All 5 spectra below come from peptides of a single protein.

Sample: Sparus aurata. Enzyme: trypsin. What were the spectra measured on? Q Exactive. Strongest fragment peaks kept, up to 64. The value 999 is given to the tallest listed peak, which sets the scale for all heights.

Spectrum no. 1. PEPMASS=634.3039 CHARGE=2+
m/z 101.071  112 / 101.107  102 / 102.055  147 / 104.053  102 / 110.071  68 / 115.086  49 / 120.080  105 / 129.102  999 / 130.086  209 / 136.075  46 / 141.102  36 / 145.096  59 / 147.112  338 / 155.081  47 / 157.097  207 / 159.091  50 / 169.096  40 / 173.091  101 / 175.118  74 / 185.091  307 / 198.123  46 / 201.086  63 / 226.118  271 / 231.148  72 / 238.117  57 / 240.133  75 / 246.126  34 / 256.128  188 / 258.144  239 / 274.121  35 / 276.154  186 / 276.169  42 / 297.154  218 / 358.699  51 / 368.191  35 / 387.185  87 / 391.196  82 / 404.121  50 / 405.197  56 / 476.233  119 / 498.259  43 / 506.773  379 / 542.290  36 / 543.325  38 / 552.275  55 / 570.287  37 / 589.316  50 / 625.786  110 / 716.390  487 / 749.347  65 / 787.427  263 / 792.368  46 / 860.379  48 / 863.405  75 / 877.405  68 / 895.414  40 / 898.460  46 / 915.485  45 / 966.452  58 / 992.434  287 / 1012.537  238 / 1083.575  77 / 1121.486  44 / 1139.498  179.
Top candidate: KFDQC(cam)LAEEK (near certain, 99%)
Fragment ions: immonium Q (101.071), a1 (101.107), immonium E (102.055), immonium F (120.080), y1-H2O (129.102), y1-NH3 (130.086), y1 (147.112), y2-H2O (258.144), y2 (276.154), b2 (276.169), y3-H2O (387.185), b3 (391.196), DQC(cam) internal (404.121), y3 (405.197), y4 (476.233), y5 (589.316), precursor-NH3²⁺ (625.786), y6 (749.347), b6 (792.368), y7-NH3 (860.379), b7 (863.405), y7 (877.405), b9 (1121.486), y9 (1139.498)
Probably mixed in: SPAPQAPGGSSALK (2+), giving b2 (185.091), b3 (256.128), b6 (552.275), y8 (716.390), y9 (787.427), y10 (915.485), y11 (1012.537), y12 (1083.575)

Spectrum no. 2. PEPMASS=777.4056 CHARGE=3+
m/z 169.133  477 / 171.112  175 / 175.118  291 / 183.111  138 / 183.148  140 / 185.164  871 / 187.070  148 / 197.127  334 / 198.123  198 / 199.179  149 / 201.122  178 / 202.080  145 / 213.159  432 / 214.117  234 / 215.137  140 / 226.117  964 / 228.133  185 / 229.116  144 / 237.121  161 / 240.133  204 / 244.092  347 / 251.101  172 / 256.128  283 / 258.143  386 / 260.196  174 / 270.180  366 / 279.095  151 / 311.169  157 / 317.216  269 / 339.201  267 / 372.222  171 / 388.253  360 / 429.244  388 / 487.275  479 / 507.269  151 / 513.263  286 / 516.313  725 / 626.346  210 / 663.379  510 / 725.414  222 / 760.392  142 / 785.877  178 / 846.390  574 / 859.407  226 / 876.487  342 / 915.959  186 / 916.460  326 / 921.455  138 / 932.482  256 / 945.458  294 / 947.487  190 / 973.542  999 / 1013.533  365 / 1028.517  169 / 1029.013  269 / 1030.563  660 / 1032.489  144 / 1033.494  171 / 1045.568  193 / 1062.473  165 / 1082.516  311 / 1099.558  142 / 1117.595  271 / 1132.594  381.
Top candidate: IVGLDQVSTGENSGPVNFGAAGLK (near certain, 99%)
Fragment ions: PV-CO internal (169.133), GL internal (171.112), a2 (185.164), GE internal (187.070), PV internal (197.127), LD-CO internal (201.122), NS internal (202.080), b2 (213.159), VN internal (214.117), QV internal (228.133), LD internal (229.116), DQ internal (244.092), y2 (260.196), b3 (270.180), PVN internal (311.169), y3 (317.216), y4 (388.253), y10²⁺ (487.275), y11-NH3²⁺ (507.269), y6 (516.313), b6 (626.346), y7 (663.379), b7 (725.414), y8-NH3 (760.392), y9 (876.487), y10 (973.542), y11-NH3 (1013.533), y11 (1030.563), b11 (1099.558), y12 (1117.595)

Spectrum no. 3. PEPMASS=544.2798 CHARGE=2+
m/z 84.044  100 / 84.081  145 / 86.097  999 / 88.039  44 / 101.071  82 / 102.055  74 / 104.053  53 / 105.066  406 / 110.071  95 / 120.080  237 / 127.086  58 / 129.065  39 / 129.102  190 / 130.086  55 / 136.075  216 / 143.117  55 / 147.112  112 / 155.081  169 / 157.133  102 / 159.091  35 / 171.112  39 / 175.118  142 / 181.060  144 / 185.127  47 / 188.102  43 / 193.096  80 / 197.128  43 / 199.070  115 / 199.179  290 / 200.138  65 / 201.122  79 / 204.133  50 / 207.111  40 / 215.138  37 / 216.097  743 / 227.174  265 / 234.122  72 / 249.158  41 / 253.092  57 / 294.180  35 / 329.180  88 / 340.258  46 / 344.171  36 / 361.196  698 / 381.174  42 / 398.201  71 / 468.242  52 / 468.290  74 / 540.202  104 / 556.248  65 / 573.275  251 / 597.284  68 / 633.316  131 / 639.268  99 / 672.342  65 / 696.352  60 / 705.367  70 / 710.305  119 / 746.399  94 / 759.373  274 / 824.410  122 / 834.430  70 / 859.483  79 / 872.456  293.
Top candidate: SQLSVPDWR (near certain, 99%)
Fragment ions: immonium Q-NH3 (84.044), immonium L/I (86.097), immonium D (88.039), immonium Q (101.071), immonium W (159.091), y1 (175.118), a2 (188.102), VP internal (197.128), b2-NH3 (199.070), LS internal (201.122), b2 (216.097), b3 (329.180), y2-NH3 (344.171), y2 (361.196), b4-H2O (398.201), y4-NH3 (556.248), y4 (573.275), y5 (672.342), y6 (759.373), y7 (872.456)

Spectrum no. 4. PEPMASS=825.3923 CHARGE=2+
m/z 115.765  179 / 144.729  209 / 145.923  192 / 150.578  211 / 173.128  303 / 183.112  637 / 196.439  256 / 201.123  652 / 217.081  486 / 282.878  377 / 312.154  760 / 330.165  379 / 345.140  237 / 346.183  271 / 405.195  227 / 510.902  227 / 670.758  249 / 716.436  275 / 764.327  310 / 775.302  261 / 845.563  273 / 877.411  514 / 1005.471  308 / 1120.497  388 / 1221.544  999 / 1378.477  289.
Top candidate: LSEVTDQLTEEEEK (near certain, 99%)
Fragment ions: a2 (173.128), b2-H2O (183.112), b2 (201.123), SE internal (217.081), b3-H2O (312.154), b3 (330.165), TDQ internal (345.140), y3 (405.195), y6 (764.327), y7 (877.411), y8 (1005.471), y9 (1120.497), y10 (1221.544)

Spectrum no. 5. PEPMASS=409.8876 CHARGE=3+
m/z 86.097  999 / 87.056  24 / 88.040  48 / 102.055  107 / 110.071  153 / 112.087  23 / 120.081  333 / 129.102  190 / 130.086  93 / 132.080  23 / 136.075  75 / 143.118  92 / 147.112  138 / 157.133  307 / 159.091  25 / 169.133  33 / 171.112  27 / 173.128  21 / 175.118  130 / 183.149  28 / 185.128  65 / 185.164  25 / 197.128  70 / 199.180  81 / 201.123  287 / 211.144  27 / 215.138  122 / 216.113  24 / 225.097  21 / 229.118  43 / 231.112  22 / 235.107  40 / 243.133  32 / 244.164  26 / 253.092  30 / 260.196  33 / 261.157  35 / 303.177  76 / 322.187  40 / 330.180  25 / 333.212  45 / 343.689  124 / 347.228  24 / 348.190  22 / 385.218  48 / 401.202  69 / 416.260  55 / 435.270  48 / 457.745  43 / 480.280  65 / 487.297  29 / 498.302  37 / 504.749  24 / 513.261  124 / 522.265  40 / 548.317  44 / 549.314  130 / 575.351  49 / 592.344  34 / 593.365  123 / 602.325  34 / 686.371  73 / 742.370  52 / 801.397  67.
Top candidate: ALELDHNLFR (near certain, 99%)
Fragment ions: immonium L/I (86.097), immonium N (87.056), immonium D (88.040), immonium E (102.055), immonium H (110.071), immonium R-NH3 (112.087), immonium F (120.081), a2 (157.133), y1 (175.118), b2 (185.128), LD-CO internal (201.123), LE-CO internal (215.138), DH-CO internal (225.097), LD internal (229.118), LE internal (243.133), DH internal (253.092), LF internal (261.157), y2 (322.187), y5²⁺ (343.689), y6²⁺ (401.202), y3 (435.270), y7²⁺ (457.745), y8-H2O²⁺ (513.261), y8²⁺ (522.265), y4 (549.314), y5 (686.371), y6 (801.397)

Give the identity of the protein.
Myosin-10-like (myh14, A0A671X9Y8).